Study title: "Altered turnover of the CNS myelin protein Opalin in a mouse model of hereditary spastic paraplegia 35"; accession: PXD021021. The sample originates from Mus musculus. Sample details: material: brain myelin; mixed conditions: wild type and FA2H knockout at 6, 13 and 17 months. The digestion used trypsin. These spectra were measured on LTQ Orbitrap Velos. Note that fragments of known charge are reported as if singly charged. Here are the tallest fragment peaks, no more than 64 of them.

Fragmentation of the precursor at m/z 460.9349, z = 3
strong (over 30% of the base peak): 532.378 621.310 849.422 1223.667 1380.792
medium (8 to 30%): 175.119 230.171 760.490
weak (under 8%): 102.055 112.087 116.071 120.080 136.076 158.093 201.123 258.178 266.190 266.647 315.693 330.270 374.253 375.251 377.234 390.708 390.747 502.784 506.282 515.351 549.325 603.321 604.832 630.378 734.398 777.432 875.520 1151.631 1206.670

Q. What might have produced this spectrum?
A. (+229.16)-FEDLN(+0.98)K(+229.16)R - 0.99

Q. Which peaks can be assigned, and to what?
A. 1380.792 [precursor]; 532.378 [y2]; 849.422 [b5]; 621.310 [b3]; 760.490 [y4]; 230.171 [cleaved tag]; 175.119 [y1]; 506.282 [b2]; 1206.670 [b6]; 630.378 [y3-NH3]; 734.398 [b4]; 515.351 [y2-NH3]; 875.520 [y5]; 158.093 [y1-NH3]; 112.087 [Imm-R-NH3]; 102.055 [Imm-E]; 258.178 [y2-NH3++]; 315.693 [y3-NH3++]; 120.080 [Imm-F]; 502.784 [y6++]

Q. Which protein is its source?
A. Guanine nucleotide-binding protein G(i) subunit alpha-1 (Gnai1, B2RSH2), residues 307 to 313 (shared; other genes: 1).